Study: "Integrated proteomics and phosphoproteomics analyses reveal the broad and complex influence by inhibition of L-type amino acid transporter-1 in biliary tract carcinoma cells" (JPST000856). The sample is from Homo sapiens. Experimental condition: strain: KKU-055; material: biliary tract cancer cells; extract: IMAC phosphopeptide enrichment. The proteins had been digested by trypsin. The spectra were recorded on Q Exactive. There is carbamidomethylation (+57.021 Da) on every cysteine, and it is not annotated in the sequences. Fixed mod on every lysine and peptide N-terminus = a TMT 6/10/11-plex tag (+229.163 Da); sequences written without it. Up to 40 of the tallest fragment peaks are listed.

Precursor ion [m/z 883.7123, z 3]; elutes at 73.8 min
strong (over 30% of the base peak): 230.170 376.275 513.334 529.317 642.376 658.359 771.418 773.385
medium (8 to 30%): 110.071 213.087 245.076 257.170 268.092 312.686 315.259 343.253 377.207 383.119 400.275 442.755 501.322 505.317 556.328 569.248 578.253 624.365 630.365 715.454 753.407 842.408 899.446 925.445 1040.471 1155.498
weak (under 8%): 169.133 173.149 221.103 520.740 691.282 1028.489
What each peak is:
m/z 110.071: imm H
m/z 230.170: intact tag
m/z 245.076: internal ED
m/z 257.170: y2^2
m/z 312.686: y3-H2O^2
m/z 315.259: a1
m/z 343.253: b1
m/z 376.275: y1
m/z 377.207: y4-H2O^2
m/z 400.275: b2
m/z 442.755: y5^2
m/z 501.322: a3
m/z 513.334: y2
m/z 529.317: b3
m/z 624.365: y3-H2O
m/z 630.365: a4
m/z 642.376: y3
m/z 658.359: b4
m/z 753.407: y4-H2O
m/z 771.418: y4
m/z 773.385: b5
m/z 842.408: b6-H3PO4
Matches: {"IGEEDS(ph)T(ph)DDEDGLLEEHK": 0.99}
Molecular formula: C98[13C]8H169N23[15N]2O49P2
Monoisotopic mass: 2648.1185 Da
Precursor error: -1.3 ppm
Explained intensity: 76%
Backbone bonds with an ion: 10 of 17
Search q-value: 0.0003
Precursor neutral mass: 2648.115 Da
Residues whose order the peaks leave open: S6-L13